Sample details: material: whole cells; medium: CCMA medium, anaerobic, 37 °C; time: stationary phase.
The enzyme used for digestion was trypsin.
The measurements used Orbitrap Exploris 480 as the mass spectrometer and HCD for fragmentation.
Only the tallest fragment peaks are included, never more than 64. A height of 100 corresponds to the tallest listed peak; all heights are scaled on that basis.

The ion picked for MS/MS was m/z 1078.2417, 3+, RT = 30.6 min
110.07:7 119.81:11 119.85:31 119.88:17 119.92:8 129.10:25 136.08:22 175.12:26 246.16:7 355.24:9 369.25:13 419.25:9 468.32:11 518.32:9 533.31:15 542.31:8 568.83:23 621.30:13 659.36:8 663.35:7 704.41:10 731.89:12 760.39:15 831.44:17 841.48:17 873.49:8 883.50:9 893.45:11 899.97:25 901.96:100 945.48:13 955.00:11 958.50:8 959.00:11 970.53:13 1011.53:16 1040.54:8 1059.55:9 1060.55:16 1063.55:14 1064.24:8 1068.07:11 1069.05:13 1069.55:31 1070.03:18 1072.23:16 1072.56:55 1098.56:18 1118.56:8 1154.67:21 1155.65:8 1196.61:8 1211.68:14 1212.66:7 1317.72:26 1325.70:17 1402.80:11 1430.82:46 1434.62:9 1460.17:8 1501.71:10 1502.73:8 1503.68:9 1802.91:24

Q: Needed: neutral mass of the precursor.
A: The value is 3231.703 Da, the product of (m/z − 1.00728) and 3.

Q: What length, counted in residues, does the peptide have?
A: Peptide length = 29 residues.

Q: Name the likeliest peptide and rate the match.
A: VRLTNGLEVTAYIPGEGHNLQEHSVVMIR (near certain, 99%)

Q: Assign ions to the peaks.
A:
immonium H 110.07
immonium Y 136.08
y1 175.12
y3 419.25
y4 518.32
b10-H2O(2+) 533.31
b10(2+) 542.31
b11-H2O(2+) 568.83
b12(2+) 659.36
y11(2+) 663.35
y6 704.41
y12(2+) 731.89
y13(2+) 760.39
y7 841.48
b8 883.50
y16-NH3(2+) 893.45
y16(2+) 901.96
y17(2+) 958.50
y17(2+) 13C 959.00
y8 970.53
b19(2+) 1011.53
b20-NH3(2+) 1059.55
b20(2+) 1068.07
parent-H2O(3+) 1072.23
parent-NH3(3+) 1072.56
y9 1098.56
b11 1154.67
b22(2+) 1196.61
y10 1211.68
b12 1317.72
y11 1325.70
b13 1430.82
y13-NH3 1502.73
y16 1802.91

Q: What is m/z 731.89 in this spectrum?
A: The ion at m/z 731.89 is y12(2+), corresponding to the last 12 residues (HNLQEHSVVMIR), charge 2+.

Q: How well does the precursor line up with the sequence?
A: With a calculated m/z of 1078.2347, the error comes to +6.5 ppm.